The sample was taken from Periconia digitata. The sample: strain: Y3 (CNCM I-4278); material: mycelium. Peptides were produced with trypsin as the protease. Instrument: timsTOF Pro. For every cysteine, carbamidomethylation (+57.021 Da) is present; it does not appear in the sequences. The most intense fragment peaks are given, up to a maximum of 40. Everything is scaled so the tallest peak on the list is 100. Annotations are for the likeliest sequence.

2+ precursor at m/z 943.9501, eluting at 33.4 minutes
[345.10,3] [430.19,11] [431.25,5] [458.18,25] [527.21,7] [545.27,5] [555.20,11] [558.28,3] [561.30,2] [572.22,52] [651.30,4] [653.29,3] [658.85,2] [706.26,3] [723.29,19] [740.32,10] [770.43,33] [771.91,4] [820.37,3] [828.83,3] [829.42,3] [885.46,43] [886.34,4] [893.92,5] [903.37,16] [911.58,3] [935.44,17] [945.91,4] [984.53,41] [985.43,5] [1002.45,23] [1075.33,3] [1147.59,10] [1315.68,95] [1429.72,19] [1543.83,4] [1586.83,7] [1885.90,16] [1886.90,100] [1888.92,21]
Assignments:
mz,ion
431.25,y4+
770.43,y7+ +PLE
885.46,y8+ +D
984.53,y9+ +V
1147.59,y10+ +Y
1315.68,y12+ +PA
1429.72,y13+ +N
771.91,y14++ +L
345.10,b3+ +DDN
458.18,b4+ +L
572.22,b5+ +N
740.32,b7+ +PA
903.37,b8+ +Y
1002.45,b9+ +V
555.20,b5-NH3+
723.29,b7-NH3+
886.34,b8-NH3+
985.43,b9-NH3+
430.19,a4+
935.44,precursor-NH3++
1886.90,precursor+
Peptide candidates: {"DDNLNPAYVDPLEGQVK": "99%"}
Formula: C82H127N21O30 | Monoisotopic mass: 1885.9058 Da | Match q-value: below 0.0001 | Residues whose order the peaks leave open: D1-N3, P6-A7, P11-E13, G14-K17